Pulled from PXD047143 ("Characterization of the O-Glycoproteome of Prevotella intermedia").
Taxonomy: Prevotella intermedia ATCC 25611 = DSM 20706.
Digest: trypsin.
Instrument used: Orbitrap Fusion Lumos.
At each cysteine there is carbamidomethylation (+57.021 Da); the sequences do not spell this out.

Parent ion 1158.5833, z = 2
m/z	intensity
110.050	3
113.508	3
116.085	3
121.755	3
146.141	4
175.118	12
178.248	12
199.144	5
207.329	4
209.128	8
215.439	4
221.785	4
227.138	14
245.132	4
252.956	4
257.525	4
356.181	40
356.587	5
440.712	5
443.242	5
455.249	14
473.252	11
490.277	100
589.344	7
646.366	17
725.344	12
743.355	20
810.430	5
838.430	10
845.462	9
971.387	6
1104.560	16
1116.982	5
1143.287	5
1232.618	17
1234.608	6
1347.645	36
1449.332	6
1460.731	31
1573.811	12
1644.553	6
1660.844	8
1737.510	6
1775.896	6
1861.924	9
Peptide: [Acetyl]-LAEVSNSIIDQCVAQGVPFAR (prob. 0.85)
Modified residues: acetylation on the N-terminus | Calculated mass: 2315.1580 Da | Error: -2.6 ppm | Intensity explained: 78% | Backbone bonds with an ion: 14 of 20 | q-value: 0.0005 | Source protein: succinate dehydrogenase (sdhA, A0A0S3UKA6) | Location: 118-138 | Taxon: Prevotella intermedia | Neutral mass: 2315.152 Da | Order not shown by the fragments: L1-A2, S5-N6, C12-V13, A14-Q15, P18-A20
Assigned peaks: y1 at 175.118, a2 at 199.144, b2-H2O at 209.128, b2 at 227.138, b3 at 356.181, b4 at 455.249, y4-NH3 at 473.252, y4 at 490.277, y5 at 589.344, y6 at 646.366, b7-H2O at 725.344, b7 at 743.355, b8-H2O at 838.430, y8 at 845.462, y10 at 1104.560, y11 at 1232.618, y12 at 1347.645, y13 at 1460.731, y14 at 1573.811, y15 at 1660.844, y17 at 1861.924